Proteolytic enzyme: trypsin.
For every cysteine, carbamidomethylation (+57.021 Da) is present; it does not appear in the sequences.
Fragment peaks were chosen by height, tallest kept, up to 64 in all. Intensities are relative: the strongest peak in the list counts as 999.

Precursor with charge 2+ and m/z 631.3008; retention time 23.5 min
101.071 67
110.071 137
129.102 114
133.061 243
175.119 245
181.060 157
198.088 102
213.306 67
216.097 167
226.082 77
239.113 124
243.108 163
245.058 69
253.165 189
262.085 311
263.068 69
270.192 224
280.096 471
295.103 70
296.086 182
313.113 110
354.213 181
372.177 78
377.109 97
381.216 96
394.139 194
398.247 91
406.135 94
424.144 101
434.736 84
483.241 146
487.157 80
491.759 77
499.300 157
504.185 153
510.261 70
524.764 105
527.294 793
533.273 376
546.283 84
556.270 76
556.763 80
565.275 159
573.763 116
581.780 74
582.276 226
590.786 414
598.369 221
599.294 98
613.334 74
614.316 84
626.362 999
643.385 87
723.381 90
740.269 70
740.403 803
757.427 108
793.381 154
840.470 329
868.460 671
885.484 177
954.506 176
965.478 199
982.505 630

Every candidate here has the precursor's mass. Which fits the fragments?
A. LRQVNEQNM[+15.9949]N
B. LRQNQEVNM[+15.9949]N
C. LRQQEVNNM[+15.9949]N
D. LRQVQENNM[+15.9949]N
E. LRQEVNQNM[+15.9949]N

The answer is E. Matched b and y ion counts: 11 for A, 10 for B, 10 for C, 10 for D and 13 for E.

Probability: 99%
Explained peaks:
y1	133.061
y2	280.096
y3	394.139
b2	270.192
b3	398.247
b4	527.294
b5	626.362
b6	740.403
b7	868.460
b7(2+)	434.736
b8	982.505
b8(2+)	491.759
b9(2+)	565.275
y2-CH4SO	216.097
y2-H2O	262.085
y2-NH3	263.068
y3-NH3	377.109
y4-H2O	504.185
b2-NH3	253.165
b4-NH3	510.261
b6-NH3	723.381
b8-NH3	965.478
b8-NH3(2+)	483.241
b9-H2O(2+)	556.270
b9-NH3(2+)	556.763
a4	499.300
a5	598.369
a7	840.470
a8	954.506
int(NQ)	243.108
imm Q	101.071